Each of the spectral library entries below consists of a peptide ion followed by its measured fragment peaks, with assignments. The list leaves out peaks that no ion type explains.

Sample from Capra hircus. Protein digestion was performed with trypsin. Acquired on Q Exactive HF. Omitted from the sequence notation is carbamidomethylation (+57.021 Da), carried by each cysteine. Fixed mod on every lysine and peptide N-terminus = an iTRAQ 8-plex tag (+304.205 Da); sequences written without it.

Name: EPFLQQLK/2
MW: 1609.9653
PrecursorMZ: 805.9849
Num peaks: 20
101.071 88 immonium Q
370.207 49 LQQ internal
406.257 146 a1
434.251 999 b1
451.315 304 y1
486.270 92 PFLQ internal
564.400 160 y2
614.329 85 PFLQQ internal
650.372 96 a3
675.422 75 y3-17
678.375 128 b3
692.456 42 y3
763.463 46 a4
791.458 96 b4
803.494 71 y4-17
820.519 57 y4
919.520 52 b5
933.606 47 y5
1047.569 56 b6
1177.716 167 y7
Reliability: 99%

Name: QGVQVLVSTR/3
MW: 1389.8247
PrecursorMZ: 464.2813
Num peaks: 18
101.071 563 immonium Q
112.087 82 immonium R-17
158.093 150 y1-17
175.119 500 y1
259.141 121 y2-17
341.220 101 QVL internal
346.174 150 y3-17
363.199 353 y3
433.267 615 b1
462.266 555 y4
490.289 999 b2
561.363 121 a3
575.352 610 y5
589.362 375 b3
674.418 306 y6
717.416 305 b4
785.453 151 y7-17
802.476 187 y7
Reliability: 99%